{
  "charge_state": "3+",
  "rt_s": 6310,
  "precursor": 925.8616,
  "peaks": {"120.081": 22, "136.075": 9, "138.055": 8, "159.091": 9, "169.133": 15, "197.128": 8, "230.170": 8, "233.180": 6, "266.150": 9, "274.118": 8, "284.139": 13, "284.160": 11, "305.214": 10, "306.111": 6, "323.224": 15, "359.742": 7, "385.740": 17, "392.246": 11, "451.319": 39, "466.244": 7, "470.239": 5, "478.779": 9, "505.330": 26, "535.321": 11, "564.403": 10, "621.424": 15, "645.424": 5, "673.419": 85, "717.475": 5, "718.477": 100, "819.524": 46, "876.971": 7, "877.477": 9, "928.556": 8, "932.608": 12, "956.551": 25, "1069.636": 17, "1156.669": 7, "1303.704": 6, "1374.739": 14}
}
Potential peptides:
  [+304.2071]-SLPAPWLSM[+15.9949]APVSWITPGLK[+304.2071]	high
Modifications: a TMTpro tag on the N-terminus, oxidation on M9 and a TMTpro tag on K20
Theoretical neutral mass: 2774.5690 Da
Error: -2.2 ppm
Share of listed intensity explained: 80%
Backbone bonds with an ion: 14 of 19
From protein: Alpha-1B-glycoprotein (A1BG, P04217)
Position in protein: 115-134
Organism: Homo sapiens
Neutral mass: 2774.563 Da
Order not shown by the fragments: P3-A4, P5-W6, P11-W14
Identified fragments:
159.09 imm(W)
169.13 int(PV-CO)
197.13 int(PV)
266.15 int(PAP)
274.12 int(SW)
284.14 int(PW)
284.16 int(PVS)
305.21 cleaved tag
306.11 int(SM[+15.9949]A)
359.74 y4²⁺
392.25 b1
451.32 y1
470.24 int(PVSW)
505.33 b2
564.40 y2
621.42 y3
645.42 a4
673.42 b4
718.48 y4
819.52 y5
928.56 a6
932.61 y6
956.55 b6
1069.64 b7
1156.67 b8
1303.70 b9
1374.74 b10

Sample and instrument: The sample under study is from Homo sapiens. Digestion: trypsin. The peptide ions were fragmented by HCD; the mass spectrometer was Orbitrap Exploris 480.